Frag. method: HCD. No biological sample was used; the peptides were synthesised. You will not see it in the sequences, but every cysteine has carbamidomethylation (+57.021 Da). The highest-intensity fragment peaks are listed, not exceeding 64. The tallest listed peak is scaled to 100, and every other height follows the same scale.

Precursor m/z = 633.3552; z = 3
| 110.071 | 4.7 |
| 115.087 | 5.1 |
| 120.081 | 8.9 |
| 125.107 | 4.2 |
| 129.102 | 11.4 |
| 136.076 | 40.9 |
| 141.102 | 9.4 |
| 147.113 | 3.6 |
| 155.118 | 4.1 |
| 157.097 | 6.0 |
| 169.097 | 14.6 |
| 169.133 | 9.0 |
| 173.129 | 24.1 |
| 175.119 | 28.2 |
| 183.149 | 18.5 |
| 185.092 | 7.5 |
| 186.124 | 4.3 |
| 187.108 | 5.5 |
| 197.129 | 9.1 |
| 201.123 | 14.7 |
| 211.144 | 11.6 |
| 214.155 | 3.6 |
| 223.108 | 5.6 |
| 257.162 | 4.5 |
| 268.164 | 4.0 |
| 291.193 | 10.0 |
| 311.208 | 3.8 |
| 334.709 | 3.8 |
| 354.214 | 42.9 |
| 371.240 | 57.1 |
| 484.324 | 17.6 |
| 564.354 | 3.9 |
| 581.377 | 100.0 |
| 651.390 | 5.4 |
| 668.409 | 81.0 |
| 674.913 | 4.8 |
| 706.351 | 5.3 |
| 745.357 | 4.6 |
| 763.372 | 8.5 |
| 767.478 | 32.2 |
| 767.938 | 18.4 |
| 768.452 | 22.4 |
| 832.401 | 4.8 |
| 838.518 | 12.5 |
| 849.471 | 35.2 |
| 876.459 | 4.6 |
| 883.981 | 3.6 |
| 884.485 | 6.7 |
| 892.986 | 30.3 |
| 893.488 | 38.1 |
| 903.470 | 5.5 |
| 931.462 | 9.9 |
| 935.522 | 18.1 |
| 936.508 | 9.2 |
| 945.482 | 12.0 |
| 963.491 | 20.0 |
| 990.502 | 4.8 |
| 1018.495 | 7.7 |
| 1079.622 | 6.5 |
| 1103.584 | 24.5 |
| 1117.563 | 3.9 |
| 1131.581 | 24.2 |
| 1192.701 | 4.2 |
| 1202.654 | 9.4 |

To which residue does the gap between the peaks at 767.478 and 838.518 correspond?
Difference 71.040, in line with alanine (A) (residue mass 71.037).

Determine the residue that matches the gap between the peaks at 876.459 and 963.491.
The separation is 87.032, consistent with serine (S) at residue mass 87.032.

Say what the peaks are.
- y5, 581.377
- y6, 668.409
- y3, 371.240
- y3-NH3, 354.214
- immonium Y, 136.076
- y17²⁺ M+1, 893.488
- y16²⁺, 849.471
- y7, 767.478
- y17²⁺, 892.986
- y1, 175.119
- a11, 1103.584
- b11, 1131.581
- a2, 173.129
- b9, 963.491
- internal PL-CO, 183.149
- y15²⁺, 767.938
- y4, 484.324
- b2, 201.123
- internal PA, 169.097
- y8, 838.518
- b9-H2O, 945.482
- internal PL, 211.144
- y5²⁺, 291.193
- internal PA-CO, 141.102
- internal PV, 197.129
- internal PV-CO, 169.133
- internal SP, 185.092
- y17-H2O²⁺ M+1, 884.485
- y11, 1079.622
- internal SP-CO, 157.097
- internal VS, 187.108
- y6-NH3, 651.390
- b6, 706.351
- y13²⁺, 674.913
- b8, 876.459
- y2-NH3, 257.162
- y3²⁺, 186.124
- y12, 1192.701
- internal PAV, 268.164
- y5-NH3, 564.354
- y6²⁺, 334.709
- y17-H2O²⁺, 883.981

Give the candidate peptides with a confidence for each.
  LSYGERLGSPAVSPLPVR: very strong

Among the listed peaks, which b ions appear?
b2, b6, b8, b9 and b11.

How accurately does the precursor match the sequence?
Error +0.9 ppm vs. calculated m/z 633.3547.

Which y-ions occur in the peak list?
y1, y3, y4, y5, y6, y7, y8, y11, y12, y13, y15, y16 and y17.

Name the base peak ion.
mz=581.377; ion=y5; description=the last 5 residues (PLPVR), charge 1+